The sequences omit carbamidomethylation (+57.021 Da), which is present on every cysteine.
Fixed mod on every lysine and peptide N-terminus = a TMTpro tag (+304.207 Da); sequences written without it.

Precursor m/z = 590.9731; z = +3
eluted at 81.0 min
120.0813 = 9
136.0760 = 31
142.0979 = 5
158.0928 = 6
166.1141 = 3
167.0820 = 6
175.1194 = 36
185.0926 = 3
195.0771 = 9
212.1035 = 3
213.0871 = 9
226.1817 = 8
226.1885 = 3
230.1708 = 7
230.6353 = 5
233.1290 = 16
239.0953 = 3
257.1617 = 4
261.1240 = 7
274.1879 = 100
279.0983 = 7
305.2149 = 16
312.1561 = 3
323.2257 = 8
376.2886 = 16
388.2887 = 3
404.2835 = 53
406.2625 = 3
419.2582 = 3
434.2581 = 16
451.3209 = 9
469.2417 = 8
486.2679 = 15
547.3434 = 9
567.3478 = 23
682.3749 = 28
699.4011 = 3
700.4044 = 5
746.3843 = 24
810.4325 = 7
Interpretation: VYDQTNPYPDVR (0.99)
Calculated mass: 1769.8909 Da | Intensity explained: 78% | Backbone bonds with an ion: 8 of 11 | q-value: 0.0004 | Order not shown by the fragments: T5-N6, P7-Y8, P9-D10
Marked peaks:
136.0760: imm(Y)
158.0928: y1-NH3
175.1194: y1
185.0926: internal PD-CO
212.1035: internal NP
213.0871: internal PD
233.1290: internal PY-CO
257.1617: y2-NH3
261.1240: internal PY
274.1879: y2
279.0983: internal YD
305.2149: whole tag
312.1561: internal PDV
376.2886: a1
404.2835: b1
469.2417: y4-NH3
486.2679: y4
567.3478: b2
682.3749: b3
746.3843: y6
810.4325: b4

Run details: The sample was taken from Rattus norvegicus. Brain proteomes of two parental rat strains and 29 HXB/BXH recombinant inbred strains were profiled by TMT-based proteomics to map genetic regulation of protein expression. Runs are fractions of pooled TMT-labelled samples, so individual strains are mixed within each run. Sample details: material: whole brain. The proteins had been digested by trypsin. The instrument in this experiment was Orbitrap Fusion; ions were fragmented by HCD.